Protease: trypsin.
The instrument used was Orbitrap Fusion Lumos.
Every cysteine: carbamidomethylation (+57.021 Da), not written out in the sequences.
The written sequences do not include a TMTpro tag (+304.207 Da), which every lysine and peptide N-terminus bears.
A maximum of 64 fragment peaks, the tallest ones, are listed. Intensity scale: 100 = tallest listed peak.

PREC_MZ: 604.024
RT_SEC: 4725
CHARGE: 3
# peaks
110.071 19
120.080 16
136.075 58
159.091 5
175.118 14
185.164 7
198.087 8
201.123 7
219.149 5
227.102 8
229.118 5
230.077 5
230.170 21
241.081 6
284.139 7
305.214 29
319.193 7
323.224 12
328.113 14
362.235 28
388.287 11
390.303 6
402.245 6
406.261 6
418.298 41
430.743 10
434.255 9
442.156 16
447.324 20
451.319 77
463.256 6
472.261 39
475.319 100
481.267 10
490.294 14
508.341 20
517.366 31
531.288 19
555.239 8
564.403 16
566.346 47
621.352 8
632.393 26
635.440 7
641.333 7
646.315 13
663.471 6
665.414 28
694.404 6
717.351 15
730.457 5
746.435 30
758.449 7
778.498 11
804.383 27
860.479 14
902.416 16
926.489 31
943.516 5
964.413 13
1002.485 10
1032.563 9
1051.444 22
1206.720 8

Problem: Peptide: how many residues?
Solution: 11 residues long.

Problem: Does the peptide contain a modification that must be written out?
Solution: No, there is none to report.

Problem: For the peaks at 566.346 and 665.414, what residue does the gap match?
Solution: Spacing 99.068 -> valine (V), residue mass 99.068.

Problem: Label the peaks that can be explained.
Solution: 451.32 y1 +K, 566.35 y2 +D, 665.41 y3 +V, 778.50 y4 +L, 418.30 b1 +L, 517.37 b2 +V, 632.39 b3 +D, 746.44 b4 +N, 860.48 b5 +N, 1032.56 b7 +TA, 943.52 b6-H2O, 390.30 a1, 305.21 whole tag

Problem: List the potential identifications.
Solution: {"LVDNNTALVDK": "99%"}